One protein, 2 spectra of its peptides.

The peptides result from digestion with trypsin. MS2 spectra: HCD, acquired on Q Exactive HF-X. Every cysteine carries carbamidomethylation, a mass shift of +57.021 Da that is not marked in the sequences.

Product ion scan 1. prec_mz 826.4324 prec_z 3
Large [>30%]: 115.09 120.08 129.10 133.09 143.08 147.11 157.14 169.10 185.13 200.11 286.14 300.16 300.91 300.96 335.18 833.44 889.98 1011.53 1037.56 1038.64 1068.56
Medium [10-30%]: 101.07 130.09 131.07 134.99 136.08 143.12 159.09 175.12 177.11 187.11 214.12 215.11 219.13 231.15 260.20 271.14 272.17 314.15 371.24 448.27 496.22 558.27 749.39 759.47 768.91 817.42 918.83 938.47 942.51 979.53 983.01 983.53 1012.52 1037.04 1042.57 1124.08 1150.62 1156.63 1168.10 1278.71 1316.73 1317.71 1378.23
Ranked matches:
1. AAAQNGWIEEEKIVM[+15.9949]ETLLGMK (secure)
Assignments: 101.07: imm(Q) | 115.09: a2 | 129.10: y1-H2O | 130.09: y1-NH3 | 143.08: b2 | 147.11: y1 | 159.09: imm(W) | 214.12: b3 | 271.14: int AAQ | 314.15: int AQN | 335.18: y3 | 371.24: int EKI | 448.27: y4 | 496.22: b6-NH3 | 768.91: y13++ | 833.44: y14++ | 889.98: y15++ | 938.47: y8 | 979.53: y17-CH4SO++ | 983.01: y16++ | 1011.53: y17++ | 1037.56: y9 | 1068.56: y18++ | 1124.08: y19-NH3++ | 1150.62: y10 | 1168.10: y20++ | 1278.71: y11

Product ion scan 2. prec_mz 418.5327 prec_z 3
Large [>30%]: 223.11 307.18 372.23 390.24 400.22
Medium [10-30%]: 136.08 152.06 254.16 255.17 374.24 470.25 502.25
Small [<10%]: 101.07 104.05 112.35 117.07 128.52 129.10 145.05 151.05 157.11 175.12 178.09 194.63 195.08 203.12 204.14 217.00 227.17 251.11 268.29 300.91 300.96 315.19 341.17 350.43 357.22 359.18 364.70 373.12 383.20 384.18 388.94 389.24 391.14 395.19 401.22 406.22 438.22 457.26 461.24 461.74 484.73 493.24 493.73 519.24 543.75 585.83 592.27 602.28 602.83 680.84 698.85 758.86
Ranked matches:
1. SYQM[+15.9949]DPANRR (probable)
Assignments: 101.07: imm(Q) | 104.05: imm(M) | 136.08: imm(Y) | 157.11: y1-H2O | 175.12: y1 | 223.11: a2 | 251.11: b2 | 307.18: y5++ | 364.70: y6++ | 438.22: y7++ | 470.25: y8-CH4SO++ | 493.24: y8-H2O++ | 493.73: y8-NH3++ | 502.25: y8++

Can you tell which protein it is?
Delta-aminolevulinic acid dehydratase (hemB, A0A291KIZ4, Brochothrix thermosphacta).

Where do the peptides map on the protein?
SYQMDPANRR (224-233), AAAQNGWIEEEKIVMETLLGMK (287-308).

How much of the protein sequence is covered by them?
10% (32 of 330 residues).